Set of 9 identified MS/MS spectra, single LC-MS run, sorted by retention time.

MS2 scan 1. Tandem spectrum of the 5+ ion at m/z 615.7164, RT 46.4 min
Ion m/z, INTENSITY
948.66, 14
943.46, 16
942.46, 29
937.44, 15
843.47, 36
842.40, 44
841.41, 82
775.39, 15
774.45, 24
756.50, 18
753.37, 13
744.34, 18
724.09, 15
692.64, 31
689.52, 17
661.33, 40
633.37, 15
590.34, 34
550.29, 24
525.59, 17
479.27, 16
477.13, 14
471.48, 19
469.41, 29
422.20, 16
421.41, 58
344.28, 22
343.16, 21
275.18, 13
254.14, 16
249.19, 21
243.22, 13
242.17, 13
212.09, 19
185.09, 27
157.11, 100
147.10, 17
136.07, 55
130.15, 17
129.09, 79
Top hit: ALSDHHIYLEGTLLKPNMVTPGHACTQK
Conf.: 0.90
Close rivals: none
Explained peaks: 157.11: a2, 841.41: y8, 129.09: y1-H2O, 421.41: y8^2, 136.07: Imm-Y, 842.40: y8 isotope, 661.33: b6, 590.34: b10^2, 692.64: y13^2, 942.46: y9, 469.41: b8^2, 185.09: b2, 774.45: b7, 550.29: y5, 344.28: y6^2, 756.50: y14^2, 744.34: y7, 147.10: y1, 943.46: y9 isotope, 479.27: y4, 254.14: b3-H2O, 937.44: b8, 775.39: b7 isotope, 948.66: y18^2, 275.18: y2

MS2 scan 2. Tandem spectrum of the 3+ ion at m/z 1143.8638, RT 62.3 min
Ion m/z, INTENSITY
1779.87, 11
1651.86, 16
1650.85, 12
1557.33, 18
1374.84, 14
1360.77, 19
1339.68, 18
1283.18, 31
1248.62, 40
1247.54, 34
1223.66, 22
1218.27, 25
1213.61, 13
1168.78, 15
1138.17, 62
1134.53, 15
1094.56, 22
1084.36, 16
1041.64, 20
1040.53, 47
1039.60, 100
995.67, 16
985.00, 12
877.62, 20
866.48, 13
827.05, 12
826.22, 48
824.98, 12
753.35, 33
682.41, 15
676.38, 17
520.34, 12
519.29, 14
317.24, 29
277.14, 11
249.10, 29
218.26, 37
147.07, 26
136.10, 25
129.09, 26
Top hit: YLTNAYSRDEFTNTCPSDKEVEIAYSDVAK
Conf.: 0.90
Close rivals: none
Explained peaks: 1039.60: b18^2, 1138.17: precursor-H2O^3, 826.22: y15^2, 218.26: y2, 753.35: y7, 249.10: a2, 317.24: y3, 147.07: y1, 129.09: y1-H2O, 1218.27: b21^2, 136.10: Imm-Y, 1223.66: y11, 1094.56: y10, 877.62: y16^2, 1360.77: b11, 1557.33: b27^2, 676.38: y12^2, 995.67: y9, 682.41: y6, 1168.78: b20^2, 519.29: y5, 1374.84: b24^2, 1213.61: b10, 866.48: y8, 985.00: y18^2, 1650.85: y15, 1779.87: b15, 277.14: b2

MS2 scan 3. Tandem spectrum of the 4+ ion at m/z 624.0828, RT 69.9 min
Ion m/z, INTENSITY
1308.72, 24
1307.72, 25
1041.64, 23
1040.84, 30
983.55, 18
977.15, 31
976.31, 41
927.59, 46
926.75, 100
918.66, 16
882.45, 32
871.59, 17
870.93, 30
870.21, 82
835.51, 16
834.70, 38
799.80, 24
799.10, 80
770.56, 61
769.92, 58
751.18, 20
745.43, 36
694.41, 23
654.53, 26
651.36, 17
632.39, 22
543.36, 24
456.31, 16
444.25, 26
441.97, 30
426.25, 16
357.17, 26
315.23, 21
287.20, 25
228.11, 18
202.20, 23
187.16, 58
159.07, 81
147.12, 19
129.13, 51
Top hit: VSGGLEVLAEKCPNLTHLNLSGNK
Conf.: 0.90
Close rivals: none
Explained peaks: 926.75: y17^2, 870.21: y16^2, 159.07: a2, 799.10: y23^3, 769.92: y14^2, 187.16: b2, 129.13: y1-H2O, 976.31: y18^2, 834.70: y15^2, 745.43: y7, 882.45: y8, 1040.84: y19^2, 441.97: y8^2, 654.53: y12^2, 1307.72: y12, 1308.72: y12 isotope, 543.36: b6, 694.41: y19^3, 632.39: y6, 147.12: y1, 983.55: y9, 651.36: y18^3

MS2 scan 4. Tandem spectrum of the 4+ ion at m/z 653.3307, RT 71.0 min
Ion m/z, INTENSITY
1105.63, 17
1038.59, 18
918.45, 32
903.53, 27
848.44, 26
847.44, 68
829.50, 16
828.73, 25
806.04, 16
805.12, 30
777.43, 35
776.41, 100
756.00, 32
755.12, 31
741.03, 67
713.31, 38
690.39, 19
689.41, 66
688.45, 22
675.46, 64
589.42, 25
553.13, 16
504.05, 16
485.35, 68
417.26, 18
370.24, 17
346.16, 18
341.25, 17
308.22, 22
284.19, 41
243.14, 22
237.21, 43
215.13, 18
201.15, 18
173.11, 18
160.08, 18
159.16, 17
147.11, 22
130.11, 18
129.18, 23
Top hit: VHAIQCDVRDPDMVQNTVSELIK
Conf.: 0.90
Close rivals: none
Explained peaks: 485.35: y4-NH3, 741.03: b13^2, 675.46: b12^2, 237.21: b2, 903.53: y8, 589.42: y5, 129.18: y1-H2O, 688.45: y6, 147.11: y1, 308.22: b3

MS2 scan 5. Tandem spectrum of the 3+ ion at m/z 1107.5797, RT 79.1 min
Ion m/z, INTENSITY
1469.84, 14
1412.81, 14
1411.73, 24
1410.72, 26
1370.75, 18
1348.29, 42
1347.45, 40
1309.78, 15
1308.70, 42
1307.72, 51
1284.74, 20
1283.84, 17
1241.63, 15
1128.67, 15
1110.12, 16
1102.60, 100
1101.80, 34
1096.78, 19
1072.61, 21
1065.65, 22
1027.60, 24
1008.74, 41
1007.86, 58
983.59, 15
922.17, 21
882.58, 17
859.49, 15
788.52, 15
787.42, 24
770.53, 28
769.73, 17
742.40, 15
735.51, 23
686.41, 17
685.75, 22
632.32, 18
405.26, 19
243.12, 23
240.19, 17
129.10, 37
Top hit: LELSDNRVSGGLEVLAEKCPNLTHLNLSGNK
Conf.: 0.90
Close rivals: none
Explained peaks: 1007.86: b19^2, 1307.72: y12, 1308.70: y12 isotope, 129.10: y1-H2O, 1101.80: precursor-H2O^3, 1410.72: y13, 1411.73: y13 isotope, 735.51: b14^2, 243.12: b2, 685.75: b13^2, 922.17: y26^3, 1096.78: y10 or y20^2, 405.26: y4, 632.32: y6, 1370.75: b13, 769.73: y22^3 or y14^2, 882.58: y8, 859.49: b24^3, 1128.67: b11, 1241.63: b12, 742.40: b21^3, 983.59: y9, 1469.84: b14

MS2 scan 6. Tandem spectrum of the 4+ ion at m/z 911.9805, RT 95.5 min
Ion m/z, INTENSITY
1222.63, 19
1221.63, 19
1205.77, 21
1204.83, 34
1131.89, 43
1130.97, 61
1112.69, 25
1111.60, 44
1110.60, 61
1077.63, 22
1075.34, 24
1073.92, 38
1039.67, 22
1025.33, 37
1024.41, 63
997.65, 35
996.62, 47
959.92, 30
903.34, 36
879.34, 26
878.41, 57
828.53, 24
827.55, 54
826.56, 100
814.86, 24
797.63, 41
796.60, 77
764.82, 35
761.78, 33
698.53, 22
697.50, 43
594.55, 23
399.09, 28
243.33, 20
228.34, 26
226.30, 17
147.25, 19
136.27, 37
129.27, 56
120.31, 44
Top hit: LNKPFLFDTKPLIVQYEVNFQNGIECGGAYVK
Conf.: 0.90
Close rivals: none
Explained peaks: 826.56: y8, 1024.41: b17^2, 1110.60: y11, 1130.97: b19^2, 878.41: b15^2, 129.27: y1-H2O, 827.55: y8 isotope, 996.62: y10, 120.31: Imm-F, 1111.60: y11 isotope, 697.50: y7, 1073.92: b18^2, 136.27: Imm-Y, 764.82: b13^2, 997.65: y10 isotope, 1204.83: b10, 959.92: b16^2, 228.34: b2 or y2-H2O, 594.55: y6, 698.53: y7 isotope, 1205.77: b10 isotope, 147.25: y1

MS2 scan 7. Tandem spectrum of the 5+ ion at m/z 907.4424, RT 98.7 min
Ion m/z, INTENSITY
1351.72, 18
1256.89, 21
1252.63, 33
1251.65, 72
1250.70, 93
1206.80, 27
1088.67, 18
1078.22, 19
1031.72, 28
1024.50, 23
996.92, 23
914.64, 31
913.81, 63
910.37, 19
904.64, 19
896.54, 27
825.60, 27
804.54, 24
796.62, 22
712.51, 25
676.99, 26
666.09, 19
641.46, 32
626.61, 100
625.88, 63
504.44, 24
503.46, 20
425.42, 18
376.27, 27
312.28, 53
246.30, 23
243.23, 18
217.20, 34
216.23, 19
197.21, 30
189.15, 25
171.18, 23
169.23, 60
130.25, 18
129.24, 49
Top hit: TDPVDIYKSWVNQMESQTGEASKLPYDVTPEQALAHEEVK
Conf.: 0.90
Close rivals: none
Explained peaks: 1250.70: y11, 1251.65: y11 isotope, 625.88: y11^2, 913.81: y16^2, 129.24: y1-H2O, 217.20: b2, 641.46: y5 or b6, 896.54: y8, 825.60: y7, 712.51: y6, 189.15: a2, 504.44: y4, 804.54: b7, 996.92: y27^3, 246.30: y2, 1256.89: y23^2, 1351.72: y12

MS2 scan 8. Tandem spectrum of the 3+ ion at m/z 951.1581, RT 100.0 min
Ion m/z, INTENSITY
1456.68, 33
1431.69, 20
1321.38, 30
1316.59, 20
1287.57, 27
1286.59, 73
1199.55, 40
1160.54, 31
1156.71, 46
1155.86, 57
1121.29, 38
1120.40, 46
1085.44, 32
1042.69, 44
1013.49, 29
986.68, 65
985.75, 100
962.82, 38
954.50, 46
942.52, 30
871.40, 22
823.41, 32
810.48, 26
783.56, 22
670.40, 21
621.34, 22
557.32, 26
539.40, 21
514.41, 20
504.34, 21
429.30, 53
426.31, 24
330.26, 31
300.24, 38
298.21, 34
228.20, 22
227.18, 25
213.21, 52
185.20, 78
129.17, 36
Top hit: VITDIAGVIPAEKIDGVFAACQSGSFDK
Conf.: 0.90
Close rivals: none
Explained peaks: 985.75: y19^2, 185.20: a2, 1155.86: y23^2, 429.30: b4, 213.21: b2, 1120.40: y22^2, 129.17: y1-H2O, 1160.54: y11, 942.52: y9, 1013.49: y10, 871.40: y8, 670.40: b7, 1316.59: y13, 1431.69: y14, 514.41: a5

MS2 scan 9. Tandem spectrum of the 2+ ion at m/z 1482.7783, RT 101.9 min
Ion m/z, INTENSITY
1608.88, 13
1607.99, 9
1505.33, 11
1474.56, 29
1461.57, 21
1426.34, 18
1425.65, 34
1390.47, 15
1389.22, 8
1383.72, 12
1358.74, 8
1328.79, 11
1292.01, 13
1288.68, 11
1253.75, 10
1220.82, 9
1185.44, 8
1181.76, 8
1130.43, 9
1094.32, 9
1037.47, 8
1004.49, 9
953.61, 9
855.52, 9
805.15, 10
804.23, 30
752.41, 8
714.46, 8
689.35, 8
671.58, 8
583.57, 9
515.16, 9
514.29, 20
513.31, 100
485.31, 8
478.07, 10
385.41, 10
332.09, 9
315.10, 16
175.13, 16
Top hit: DGNASGTTLLEALDCILPPTRPTDKPLR
Conf.: 0.90
Close rivals: none
Explained peaks: 513.31: y4, 1425.65: y27^2, 804.23: y14^2, 1474.56: precursor-NH3^2, 1461.57: b15, 514.29: y4 isotope, 175.13: y1, 1390.47: y12, 385.41: y3, 1130.43: b12, 953.61: y17^2, 1181.76: y21^2, 1358.74: b14

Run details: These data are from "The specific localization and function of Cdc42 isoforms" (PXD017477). Organism: Homo sapiens. The study asks whether the two splice isoforms of CDC42, the ubiquitous (CDC42u) and the brain isoform (CDC42b), bind different partners. GFP-tagged constitutively active forms of each isoform, and a GFP-only control, were expressed in HEK cells and pulled down with GFP-Trap beads. Co-precipitated proteins were identified by LC-MS/MS with 4 replicates per condition. Enzyme: trypsin. Run on Orbitrap Fusion, fragmented with HCD. Fragment masses are of low resolution, good to about 0.5 m/z.